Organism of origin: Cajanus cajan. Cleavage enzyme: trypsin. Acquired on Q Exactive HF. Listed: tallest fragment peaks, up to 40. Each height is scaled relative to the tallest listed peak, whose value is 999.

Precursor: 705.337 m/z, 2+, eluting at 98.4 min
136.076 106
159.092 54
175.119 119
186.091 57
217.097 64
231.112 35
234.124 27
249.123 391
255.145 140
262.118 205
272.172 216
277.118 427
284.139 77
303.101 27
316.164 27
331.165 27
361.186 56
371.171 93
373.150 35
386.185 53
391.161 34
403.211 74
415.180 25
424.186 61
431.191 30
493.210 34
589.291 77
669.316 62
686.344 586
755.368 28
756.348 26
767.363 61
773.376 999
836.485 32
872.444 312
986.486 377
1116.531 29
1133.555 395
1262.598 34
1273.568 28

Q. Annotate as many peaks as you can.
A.
y1	175.119
y2	272.172
y3	403.211
y4	589.291
y5	686.344
y6	773.376
y7	872.444
y8	986.486
y9	1133.555
y10	1262.598
b2	277.118
b3	424.186
y2-NH3	255.145
y3-NH3	386.185
y5-NH3	669.316
y6-H2O	755.368
y6-NH3	756.348
y9-NH3	1116.531
a2	249.123
int. FN-CO	234.124
int. FN	262.118
int. PW	284.139
int. FNV	361.186
int. SPW	371.171
int. EFN-H2O	373.150
int. EFN	391.161
int. PWM	415.180
imm W	159.092

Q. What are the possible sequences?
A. FEFNVSPWMPR
Match confidence: confident
Lower-ranked matches: -